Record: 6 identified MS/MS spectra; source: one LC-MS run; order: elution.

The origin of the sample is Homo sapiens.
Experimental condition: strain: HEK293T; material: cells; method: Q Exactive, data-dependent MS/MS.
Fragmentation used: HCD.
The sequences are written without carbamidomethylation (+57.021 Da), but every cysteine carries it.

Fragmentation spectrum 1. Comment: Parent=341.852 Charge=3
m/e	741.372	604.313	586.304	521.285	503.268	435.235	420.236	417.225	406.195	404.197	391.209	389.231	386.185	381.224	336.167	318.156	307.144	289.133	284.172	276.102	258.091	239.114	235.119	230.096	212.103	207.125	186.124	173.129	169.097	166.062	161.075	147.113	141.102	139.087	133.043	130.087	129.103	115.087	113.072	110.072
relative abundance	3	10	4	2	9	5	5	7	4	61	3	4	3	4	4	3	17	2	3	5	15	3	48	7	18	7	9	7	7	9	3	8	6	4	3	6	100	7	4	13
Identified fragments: 147.113 [y1 +K], 307.144 [y2 +C], 404.197 [y3 +P], 503.268 [y4 +V], 604.313 [y5 +T], 741.372 [y6 +H], 186.124 [b2 +GK], 420.236 [b4 +PH], 521.285 [b5 +T], 129.103 [y1-H2O], 130.087 [y1-NH3], 289.133 [y2-H2O], 386.185 [y3-H2O], 586.304 [y5-H2O], 169.097 [b2-NH3], 318.156 [int PHT-H2O], 336.167 [int PHT], 435.235 [int PHTV], 110.072 [imm H], 133.043 [imm C(cam)]
Proposed peptide: GKPHTVPCK
How sure: very strong, 99%
Modifications: only the fixed ones; Share of listed intensity explained: 62%

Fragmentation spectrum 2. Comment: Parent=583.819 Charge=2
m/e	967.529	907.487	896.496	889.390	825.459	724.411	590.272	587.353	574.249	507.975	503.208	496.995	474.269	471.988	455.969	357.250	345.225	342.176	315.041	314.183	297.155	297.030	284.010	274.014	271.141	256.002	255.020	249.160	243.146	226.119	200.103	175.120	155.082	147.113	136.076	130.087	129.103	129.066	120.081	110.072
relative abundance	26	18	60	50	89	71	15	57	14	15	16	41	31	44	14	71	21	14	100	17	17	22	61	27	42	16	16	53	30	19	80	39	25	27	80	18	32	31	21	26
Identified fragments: 175.120 [y1 +R], 345.225 [y3 +VA], 474.269 [y4 +E], 587.353 [y5 +L], 724.411 [y6 +H], 825.459 [y7 +T], 896.496 [y8 +A], 967.529 [y9 +A], 129.066 [b2 +AG], 200.103 [b3 +A], 271.141 [b4 +A], 342.176 [b5 +A], 243.146 [a4], 314.183 [a5], 110.072 [imm H]
Proposed peptide: AGAAATHLEVAR
How sure: very strong, 99%
Modifications: none; Share of listed intensity explained: 43%

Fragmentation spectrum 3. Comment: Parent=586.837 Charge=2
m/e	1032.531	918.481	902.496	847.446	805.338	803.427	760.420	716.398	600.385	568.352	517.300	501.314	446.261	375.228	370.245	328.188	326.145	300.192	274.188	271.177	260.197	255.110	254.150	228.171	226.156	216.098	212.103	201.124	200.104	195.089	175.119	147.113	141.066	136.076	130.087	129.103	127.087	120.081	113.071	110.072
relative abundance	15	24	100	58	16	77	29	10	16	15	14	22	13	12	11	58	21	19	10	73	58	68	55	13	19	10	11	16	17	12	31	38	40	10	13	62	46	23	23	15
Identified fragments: 147.113 [y1 +K], 260.197 [y2 +L], 375.228 [y3 +D], 446.261 [y4 +A], 517.300 [y5 +A], 716.398 [y7 +QA], 803.427 [y8 +S], 902.496 [y9 +V], 271.177 [b2 +[+43.0058]-VK], 370.245 [b3 +V], 129.103 [y1-H2O], 130.087 [y1-NH3], 254.150 [b2-NH3]
Proposed peptide: [+43.0058]-VKVSQAAADLK
How sure: very strong, 98%
Modifications: carbamylation on the N-terminus; Share of listed intensity explained: 45%

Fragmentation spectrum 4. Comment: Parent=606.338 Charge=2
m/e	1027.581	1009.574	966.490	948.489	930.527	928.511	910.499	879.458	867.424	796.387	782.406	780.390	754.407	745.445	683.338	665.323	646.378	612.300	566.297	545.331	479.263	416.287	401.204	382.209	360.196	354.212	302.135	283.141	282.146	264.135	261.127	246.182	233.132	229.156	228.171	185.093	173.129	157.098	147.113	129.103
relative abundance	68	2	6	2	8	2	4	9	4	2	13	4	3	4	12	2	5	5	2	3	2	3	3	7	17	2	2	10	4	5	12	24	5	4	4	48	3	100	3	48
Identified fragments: 246.182 [y2 +KV], 416.287 [y4 +AV], 545.331 [y5 +E], 646.378 [y6 +T], 745.445 [y7 +V], 930.527 [y9 +GQ], 1027.581 [y10 +P], 185.093 [b2 +SP], 282.146 [b3 +P], 566.297 [b6 +GQV], 796.387 [b8 +TE], 867.424 [b9 +A], 966.490 [b10 +V], 228.171 [y2-H2O], 229.156 [y2-NH3], 1009.574 [y10-H2O], 264.135 [b3-H2O], 948.489 [b10-H2O], 157.098 [a2], 283.141 [int PGQ], 302.135 [int TEA], 382.209 [int PGQV], 401.204 [int VTEA], 479.263 [int PPGQV], 612.300 [int PGQVTE]
Proposed peptide: SPPGQVTEAVKV
How sure: very strong, 99%
Modifications: none; Share of listed intensity explained: 70%

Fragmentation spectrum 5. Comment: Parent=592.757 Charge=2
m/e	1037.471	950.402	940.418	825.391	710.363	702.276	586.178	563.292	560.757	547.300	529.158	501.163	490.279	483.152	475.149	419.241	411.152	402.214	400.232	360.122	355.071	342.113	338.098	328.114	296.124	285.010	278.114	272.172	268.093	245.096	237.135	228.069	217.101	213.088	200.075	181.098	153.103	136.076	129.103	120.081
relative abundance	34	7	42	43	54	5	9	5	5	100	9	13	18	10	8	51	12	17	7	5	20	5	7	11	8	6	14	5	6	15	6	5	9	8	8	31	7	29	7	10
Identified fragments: 419.241 [y3 +PRF], 490.279 [y4 +A], 547.300 [y5 +G], 710.363 [y6 +Y], 825.391 [y7 +D], 940.418 [y8 +D], 1037.471 [y9 +P], 245.096 [b2 +M[+15.9949]P], 360.122 [b3 +D], 475.149 [b4 +D], 402.214 [y3-NH3], 181.098 [b2-CH4SO], 296.124 [b3-CH4SO], 342.113 [b3-H2O], 411.152 [b4-CH4SO], 702.276 [b7-CH4SO], 217.101 [a2], 560.757 [precursor-CH4SO(2+)], 213.088 [int PD], 328.114 [int PDD], 120.081 [imm F], 136.076 [imm Y]
Proposed peptide: M[+15.9949]PDDYGAPRF
How sure: very strong, 99%
Modifications: oxidation on M1; Share of listed intensity explained: 78%

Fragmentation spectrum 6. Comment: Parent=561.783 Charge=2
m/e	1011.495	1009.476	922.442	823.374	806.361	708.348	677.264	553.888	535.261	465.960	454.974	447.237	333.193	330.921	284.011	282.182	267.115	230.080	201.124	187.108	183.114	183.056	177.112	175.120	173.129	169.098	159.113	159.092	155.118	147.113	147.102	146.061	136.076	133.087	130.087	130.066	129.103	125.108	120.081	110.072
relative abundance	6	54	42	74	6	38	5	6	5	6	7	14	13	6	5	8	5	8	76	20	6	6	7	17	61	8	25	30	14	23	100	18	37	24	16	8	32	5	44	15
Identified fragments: 147.113 [y1 +K], 333.193 [y2 +W], 447.237 [y3 +N], 708.348 [y5 +FN], 823.374 [y6 +D], 922.442 [y7 +V], 1009.476 [y8 +S], 201.124 [b2 +LS], 129.103 [y1-H2O], 130.087 [y1-NH3], 183.114 [b2-H2O], 282.182 [b3-H2O], 173.129 [a2], 159.113 [int SV-CO], 169.098 [int SV-H2O], 187.108 [int SV], 120.081 [imm F], 159.092 [imm W]
Proposed peptide: LSVDFNNWK
How sure: very strong, 99%
Modifications: none; Share of listed intensity explained: 65%